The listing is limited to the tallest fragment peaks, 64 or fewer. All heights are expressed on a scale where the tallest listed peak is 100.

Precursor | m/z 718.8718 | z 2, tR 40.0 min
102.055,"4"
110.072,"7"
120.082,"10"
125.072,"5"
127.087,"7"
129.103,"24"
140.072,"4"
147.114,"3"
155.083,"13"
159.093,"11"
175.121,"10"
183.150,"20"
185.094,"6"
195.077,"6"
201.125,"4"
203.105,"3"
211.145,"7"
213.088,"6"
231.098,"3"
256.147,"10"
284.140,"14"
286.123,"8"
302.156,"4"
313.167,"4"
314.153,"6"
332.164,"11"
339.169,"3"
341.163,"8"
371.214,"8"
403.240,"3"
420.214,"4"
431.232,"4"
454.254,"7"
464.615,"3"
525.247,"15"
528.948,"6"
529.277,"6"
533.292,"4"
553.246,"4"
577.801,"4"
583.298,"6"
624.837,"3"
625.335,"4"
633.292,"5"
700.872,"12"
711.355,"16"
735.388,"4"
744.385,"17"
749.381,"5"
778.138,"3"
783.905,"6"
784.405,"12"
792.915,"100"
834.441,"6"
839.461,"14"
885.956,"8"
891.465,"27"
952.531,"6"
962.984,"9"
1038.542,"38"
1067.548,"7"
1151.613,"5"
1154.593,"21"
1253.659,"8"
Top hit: MGPIFGGMLLSGEK [0.99]
Matched intensity: 22%
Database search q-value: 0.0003
From protein: Thiamine thiazole synthase (thi4, A0A4P6HJW4)
Protein positions: 239-252
Measured neutral mass: 1435.729 Da
Residues whose order the peaks leave open: M1-G2, G7-L9, S11-E13
Ions assigned: y10 = 1038.542, y9 = 891.465, y1-H2O = 129.103, F immonium = 120.082, b3 = 286.123, y8 = 834.441, y11 = 1151.613, y12++ isotope = 625.335, y5 = 533.292, y4 = 420.214, E immonium = 102.055, y1 = 147.114, y12++ = 624.837

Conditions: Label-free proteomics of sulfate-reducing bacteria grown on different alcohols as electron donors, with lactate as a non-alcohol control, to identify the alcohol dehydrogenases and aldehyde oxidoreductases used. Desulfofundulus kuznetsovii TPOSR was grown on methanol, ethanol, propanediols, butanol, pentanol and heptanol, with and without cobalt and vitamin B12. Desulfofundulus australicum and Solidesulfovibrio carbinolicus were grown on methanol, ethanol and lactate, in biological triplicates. Experimental condition: material: cells; genotype: wild type; treatment: electron donor: methanol; dose: 20 mM; medium: sulfate basal medium with cobalt and vitamin B12; time: mid-exponential phase. The sample was digested using trypsin. These are HCD spectra acquired on Orbitrap Exploris 480.